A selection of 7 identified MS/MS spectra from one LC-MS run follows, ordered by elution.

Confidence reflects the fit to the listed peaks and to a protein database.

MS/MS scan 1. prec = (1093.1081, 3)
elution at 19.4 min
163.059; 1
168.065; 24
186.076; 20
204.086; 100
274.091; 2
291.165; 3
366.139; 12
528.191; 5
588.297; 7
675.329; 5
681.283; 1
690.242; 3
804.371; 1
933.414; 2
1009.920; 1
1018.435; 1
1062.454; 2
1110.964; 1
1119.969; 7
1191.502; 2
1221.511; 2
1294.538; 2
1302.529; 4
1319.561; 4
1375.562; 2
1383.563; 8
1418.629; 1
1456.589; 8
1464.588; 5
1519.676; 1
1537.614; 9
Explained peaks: 291.165 y3; 588.297 y6; 675.329 y7; 804.371 y8; 933.414 y9; 1062.454 y10; 1191.502 y11; 1319.561 y12; 1418.629 y13; 1519.676 y14; 1302.529 y12-NH3; 168.065 ox HexNAc-2H2O; 186.076 ox HexNAc-H2O; 204.086 ox HexNAc; 366.139 ox HexHexNAc; 528.191 ox Hex2HexNAc; 1018.435 Y0++; 1119.969 Y1++; 1221.511 Y2++; 1294.538 Y2+Fuc++; 1383.563 Y4++; 1464.588 Y5++
Assignment: EN[+1241.4545]GTDTVQEEEESPAEGSK
Match confidence: 90%
Stretches of unproven order: E1-D5, P14-E16, G17-K19

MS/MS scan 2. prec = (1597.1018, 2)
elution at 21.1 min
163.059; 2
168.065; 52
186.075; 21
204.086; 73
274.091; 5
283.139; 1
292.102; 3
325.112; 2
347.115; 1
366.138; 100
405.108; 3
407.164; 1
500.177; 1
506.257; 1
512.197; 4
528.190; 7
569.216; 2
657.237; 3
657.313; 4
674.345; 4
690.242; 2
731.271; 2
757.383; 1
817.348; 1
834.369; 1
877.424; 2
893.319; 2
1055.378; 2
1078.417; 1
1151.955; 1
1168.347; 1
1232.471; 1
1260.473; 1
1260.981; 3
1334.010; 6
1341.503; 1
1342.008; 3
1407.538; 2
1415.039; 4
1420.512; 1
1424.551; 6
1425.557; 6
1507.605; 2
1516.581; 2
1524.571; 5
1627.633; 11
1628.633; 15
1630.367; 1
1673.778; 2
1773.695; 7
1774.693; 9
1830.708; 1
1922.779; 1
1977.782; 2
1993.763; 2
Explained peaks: 506.257 y5; 674.345 y7; 834.369 y8; 405.108 b3; 657.313 y7-NH3; 817.348 y8-NH3; 168.065 ox HexNAc-2H2O; 186.075 ox HexNAc-H2O; 204.086 ox HexNAc; 366.138 ox HexHexNAc; 512.197 ox HexHexNAcFuc; 528.190 ox Hex2HexNAc; 1424.551 Y0; 1627.633 Y1; 1773.695 Y1+Fuc; 1830.708 Y2; 283.139 internal PAN; 347.115 internal C[+57.0215]W; 1425.557 Y0 M+1; 1628.633 Y1 M+1; 1774.693 Y1+Fuc M+1
Assignment: DEC[+57.0215]WC[+57.0215]PANSTGK, glycosylated (about 1769 Da of glycan, composition uncertain)
Match confidence: 90%

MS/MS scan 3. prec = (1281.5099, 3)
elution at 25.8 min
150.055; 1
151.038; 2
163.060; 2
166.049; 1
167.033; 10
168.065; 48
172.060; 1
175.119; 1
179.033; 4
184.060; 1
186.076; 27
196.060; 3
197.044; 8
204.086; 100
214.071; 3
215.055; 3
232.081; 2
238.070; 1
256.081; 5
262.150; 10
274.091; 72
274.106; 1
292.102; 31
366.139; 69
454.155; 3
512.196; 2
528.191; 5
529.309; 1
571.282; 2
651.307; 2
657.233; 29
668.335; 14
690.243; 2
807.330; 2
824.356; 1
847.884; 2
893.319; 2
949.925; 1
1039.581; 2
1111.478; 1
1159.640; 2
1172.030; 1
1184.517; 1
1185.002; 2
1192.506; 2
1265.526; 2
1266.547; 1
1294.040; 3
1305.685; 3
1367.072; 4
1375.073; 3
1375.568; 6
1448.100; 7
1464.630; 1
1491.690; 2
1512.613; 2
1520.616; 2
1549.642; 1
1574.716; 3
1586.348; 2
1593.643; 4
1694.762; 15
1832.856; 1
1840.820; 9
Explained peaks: 175.119 y1; 262.150 y2; 571.282 y5; 668.335 y6; 824.356 b7; 651.307 y6-NH3; 807.330 b7-NH3; 168.065 ox HexNAc-2H2O; 186.076 ox HexNAc-H2O; 204.086 ox HexNAc; 274.091 ox NeuAc-H2O; 292.102 ox NeuAc; 366.139 ox HexHexNAc; 512.196 ox HexHexNAcFuc; 528.191 ox Hex2HexNAc; 657.233 ox HexHexNAcNeuAc; 847.884 Y1++; 1111.478 Y4++; 1192.506 Y5++; 1491.690 Y0; 1694.762 Y1; 1840.820 Y1+Fuc
Assignment: FEN[+2350.8304]QTGFPPPDSR
Match confidence: 90%
Stretches of unproven order: F1-F7, P9-D11

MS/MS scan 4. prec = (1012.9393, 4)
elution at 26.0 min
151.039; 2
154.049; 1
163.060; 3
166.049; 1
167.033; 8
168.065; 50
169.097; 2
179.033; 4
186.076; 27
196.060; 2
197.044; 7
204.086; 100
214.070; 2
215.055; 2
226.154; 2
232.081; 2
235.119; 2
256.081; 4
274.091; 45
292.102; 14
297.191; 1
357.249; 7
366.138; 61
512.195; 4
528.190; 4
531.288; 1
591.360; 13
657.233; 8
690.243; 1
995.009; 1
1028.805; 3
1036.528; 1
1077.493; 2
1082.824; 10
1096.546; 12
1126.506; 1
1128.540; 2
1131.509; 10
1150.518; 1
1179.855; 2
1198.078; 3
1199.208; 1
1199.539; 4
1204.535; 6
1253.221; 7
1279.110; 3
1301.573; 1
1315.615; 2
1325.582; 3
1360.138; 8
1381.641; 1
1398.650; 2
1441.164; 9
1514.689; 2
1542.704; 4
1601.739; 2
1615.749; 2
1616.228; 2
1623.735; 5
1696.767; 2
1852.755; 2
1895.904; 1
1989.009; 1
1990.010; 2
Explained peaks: 357.249 y3; 591.360 y5; 169.097 b2; 297.191 b3; 1398.650 b13; 1615.749 b15-NH3; 168.065 ox HexNAc-2H2O; 186.076 ox HexNAc-H2O; 204.086 ox HexNAc; 274.091 ox NeuAc-H2O; 292.102 ox NeuAc; 366.138 ox HexHexNAc; 512.195 ox HexHexNAcFuc; 528.190 ox Hex2HexNAc; 657.233 ox HexHexNAcNeuAc; 995.009 Y0++; 1096.546 Y1++; 1198.078 Y2++; 1279.110 Y3++; 1360.138 Y4++; 1441.164 Y5++; 1989.009 Y0; 226.154 internal PK; 235.119 internal PH; 1990.010 Y0 M+1
Assignment: APKPVEMVEN[+2059.7349]STDPHPIK
Match confidence: 90%
Stretches of unproven order: A1-P2, P4-D13, P14-H15, P16-K18

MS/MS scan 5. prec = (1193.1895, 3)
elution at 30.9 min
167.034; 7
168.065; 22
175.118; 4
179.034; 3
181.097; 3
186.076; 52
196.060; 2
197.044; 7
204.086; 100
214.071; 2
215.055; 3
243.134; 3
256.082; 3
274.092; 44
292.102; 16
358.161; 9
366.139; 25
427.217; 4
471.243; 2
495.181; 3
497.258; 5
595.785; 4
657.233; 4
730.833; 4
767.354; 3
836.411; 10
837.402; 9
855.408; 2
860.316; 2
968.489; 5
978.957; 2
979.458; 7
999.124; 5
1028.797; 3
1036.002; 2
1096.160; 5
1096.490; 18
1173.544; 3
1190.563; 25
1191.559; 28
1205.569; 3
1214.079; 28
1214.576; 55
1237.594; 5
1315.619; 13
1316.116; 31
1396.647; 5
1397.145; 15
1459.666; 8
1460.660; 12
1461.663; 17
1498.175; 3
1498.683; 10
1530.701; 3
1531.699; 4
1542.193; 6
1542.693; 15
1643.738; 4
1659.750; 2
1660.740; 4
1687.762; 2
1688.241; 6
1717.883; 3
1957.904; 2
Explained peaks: 175.118 y1; 497.258 y4; 836.411 y7; 1190.563 y10; 595.785 y10++; 1459.666 y13; 1530.701 y14; 1659.750 y15; 978.957 y18++; 243.134 b2; 358.161 b3; 471.243 b4; 968.489 b9; 1237.594 b12; 1173.544 y10-NH3; 168.065 ox HexNAc-2H2O; 186.076 ox HexNAc-H2O; 204.086 ox HexNAc; 274.092 ox NeuAc-H2O; 292.102 ox NeuAc; 366.139 ox HexHexNAc; 657.233 ox HexHexNAcNeuAc; 1214.079 Y0++; 1315.619 Y1++; 427.217 internal DLPT; 1191.559 y10 M+1; 1214.576 Y0++ M+1; 1316.116 Y1++ M+1; 1460.660 y13 M+1; 1461.663 y13 M+2; 1531.699 y14 M+1; 1660.740 y15 M+1
Assignment: LEDLPT[+1150.4024]VEAPGDPQEPQNNAHR
Match confidence: 90%
Stretches of unproven order: L1-E2, P5-V7, P10-D12, P13-E15, P16-N18, N19-H21

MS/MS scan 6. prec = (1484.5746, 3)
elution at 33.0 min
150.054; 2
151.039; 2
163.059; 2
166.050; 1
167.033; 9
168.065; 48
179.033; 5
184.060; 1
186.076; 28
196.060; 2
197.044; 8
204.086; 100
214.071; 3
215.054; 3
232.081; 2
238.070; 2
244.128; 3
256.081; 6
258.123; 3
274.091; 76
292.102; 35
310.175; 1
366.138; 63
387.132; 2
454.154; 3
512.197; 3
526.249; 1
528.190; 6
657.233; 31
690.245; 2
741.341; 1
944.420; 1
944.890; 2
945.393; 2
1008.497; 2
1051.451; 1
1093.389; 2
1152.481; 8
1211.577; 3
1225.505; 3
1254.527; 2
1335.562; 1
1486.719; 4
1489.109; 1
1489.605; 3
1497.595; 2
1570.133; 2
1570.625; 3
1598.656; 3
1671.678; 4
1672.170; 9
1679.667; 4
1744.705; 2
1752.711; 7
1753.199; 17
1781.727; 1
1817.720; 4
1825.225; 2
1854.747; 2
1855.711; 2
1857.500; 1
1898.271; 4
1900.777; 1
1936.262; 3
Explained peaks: 310.175 y2; 526.249 y4; 741.341 y6; 1008.497 y9; 258.123 b2; 1093.389 b9; 1570.625 y13-H2O; 168.065 ox HexNAc-2H2O; 186.076 ox HexNAc-H2O; 204.086 ox HexNAc; 274.091 ox NeuAc-H2O; 292.102 ox NeuAc; 366.138 ox HexHexNAc; 512.197 ox HexHexNAcFuc; 528.190 ox Hex2HexNAc; 657.233 ox HexHexNAcNeuAc; 1152.481 Y1++; 1225.505 Y1+Fuc++; 387.132 internal PC[+57.0215]E
Assignment: AWGTPC[+57.0215]EMC[+57.0215]PAVN[+2350.8304]TSEYK
Match confidence: 90%
Stretches of unproven order: A1-W2, G3-C9, P10-V12, N13-T14, S15-E16, Y17-K18

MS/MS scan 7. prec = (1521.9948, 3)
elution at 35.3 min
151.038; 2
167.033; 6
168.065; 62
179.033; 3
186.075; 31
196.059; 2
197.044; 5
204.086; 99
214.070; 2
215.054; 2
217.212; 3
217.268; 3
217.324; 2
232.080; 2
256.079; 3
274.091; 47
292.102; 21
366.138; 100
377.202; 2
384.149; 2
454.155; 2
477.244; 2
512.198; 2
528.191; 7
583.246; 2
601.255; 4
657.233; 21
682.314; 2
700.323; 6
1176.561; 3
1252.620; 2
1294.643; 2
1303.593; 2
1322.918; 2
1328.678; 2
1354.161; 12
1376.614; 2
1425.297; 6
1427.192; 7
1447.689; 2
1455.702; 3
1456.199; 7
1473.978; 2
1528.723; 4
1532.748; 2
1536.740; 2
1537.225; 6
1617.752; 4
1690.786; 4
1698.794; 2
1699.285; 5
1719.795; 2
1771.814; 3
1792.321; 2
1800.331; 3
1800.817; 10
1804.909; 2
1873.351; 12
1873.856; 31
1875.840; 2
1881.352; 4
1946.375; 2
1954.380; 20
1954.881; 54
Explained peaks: 377.202 y3; 1328.678 y12; 1804.909 y16; 601.255 b6; 700.323 b7; 1176.561 b11; 384.149 b4-H2O; 583.246 b6-H2O; 682.314 b7-H2O; 168.065 ox HexNAc-2H2O; 186.075 ox HexNAc-H2O; 204.086 ox HexNAc; 274.091 ox NeuAc-H2O; 292.102 ox NeuAc; 366.138 ox HexHexNAc; 512.198 ox HexHexNAcFuc; 528.191 ox Hex2HexNAc; 657.233 ox HexHexNAcNeuAc; 1252.620 Y0++; 1354.161 Y1++; 1427.192 Y1+Fuc++; 1455.702 Y2++; 1528.723 Y2+Fuc++; 1617.752 Y4++; 477.244 internal PLEH; 1456.199 Y2++ M+1
Assignment: DGTQQAVPLEHPSSPWGLN[+2059.7349]LTEK
Match confidence: 90%
Stretches of unproven order: D1-A6, P8-H11, P12-L20, T21-K23

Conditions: Tissue samples come in paired C and N pieces from nine donors (G2–G10), possibly cancer and adjacent normal tissue. Plasma and RB samples were processed in triplicate with additional pretreatment variants (SMSC, RPR). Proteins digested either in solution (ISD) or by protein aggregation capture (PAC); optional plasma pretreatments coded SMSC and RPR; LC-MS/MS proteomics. The peptides result from digestion with trypsin. The peptide ions were fragmented by HCD.